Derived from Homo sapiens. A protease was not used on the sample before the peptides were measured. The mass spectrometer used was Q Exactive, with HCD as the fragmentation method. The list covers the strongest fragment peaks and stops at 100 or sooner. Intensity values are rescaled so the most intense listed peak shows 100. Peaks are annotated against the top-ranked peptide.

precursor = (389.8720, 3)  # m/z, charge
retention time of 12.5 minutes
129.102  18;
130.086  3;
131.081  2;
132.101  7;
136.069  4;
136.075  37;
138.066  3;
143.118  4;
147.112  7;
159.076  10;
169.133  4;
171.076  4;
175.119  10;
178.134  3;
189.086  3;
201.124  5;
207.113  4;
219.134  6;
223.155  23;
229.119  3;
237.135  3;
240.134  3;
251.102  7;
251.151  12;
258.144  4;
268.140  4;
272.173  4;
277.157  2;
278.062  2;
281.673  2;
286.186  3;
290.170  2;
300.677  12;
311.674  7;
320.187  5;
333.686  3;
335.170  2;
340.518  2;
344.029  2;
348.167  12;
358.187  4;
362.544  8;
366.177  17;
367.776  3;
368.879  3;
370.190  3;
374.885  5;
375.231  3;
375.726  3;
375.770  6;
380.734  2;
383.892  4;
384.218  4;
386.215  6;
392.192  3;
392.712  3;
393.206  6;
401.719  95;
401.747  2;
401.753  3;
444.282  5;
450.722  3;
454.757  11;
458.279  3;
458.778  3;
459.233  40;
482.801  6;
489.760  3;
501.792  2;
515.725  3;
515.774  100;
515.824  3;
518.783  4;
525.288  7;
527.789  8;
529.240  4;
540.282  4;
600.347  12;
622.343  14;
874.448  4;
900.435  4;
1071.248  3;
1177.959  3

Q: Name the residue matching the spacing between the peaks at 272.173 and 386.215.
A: Measured gap 114.042 versus residue mass 114.043: a match to asparagine (N).

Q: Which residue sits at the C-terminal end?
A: It is arginine (R).

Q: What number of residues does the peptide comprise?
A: 9 amino acid residues.

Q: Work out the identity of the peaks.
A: 136.075 [immonium Y], 175.119 [y1], 201.124 [LD-CO internal], 223.155 [a2], 229.119 [LD internal], 251.151 [b2], 272.173 [y2], 311.674 [y5-NH3++], 320.187 [y5++], 348.167 [b3-H2O], 366.177 [b3], 386.215 [y3], 393.206 [y6-NH3++], 401.719 [y6++], 450.722 [y7-NH3++], 459.233 [y7++], 515.774 [y8++], 525.288 [y4-NH3], 529.240 [b4], 622.343 [y5-NH3], 900.435 [y7-NH3]

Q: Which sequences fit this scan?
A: HLDYPRNPR, secure, 99%

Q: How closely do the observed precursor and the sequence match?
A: Computed m/z 389.8721, giving -0.3 ppm error.

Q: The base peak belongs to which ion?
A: The signal at m/z 515.774 corresponds to y8++, namely the last 8 residues (LDYPRNPR), charge 2+.

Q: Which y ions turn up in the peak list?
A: y1, y2, y3, y5, y6, y7 and y8.

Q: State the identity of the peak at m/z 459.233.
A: You are looking at y7++ at m/z 459.233, which corresponds to the last 7 residues (DYPRNPR), charge 2+.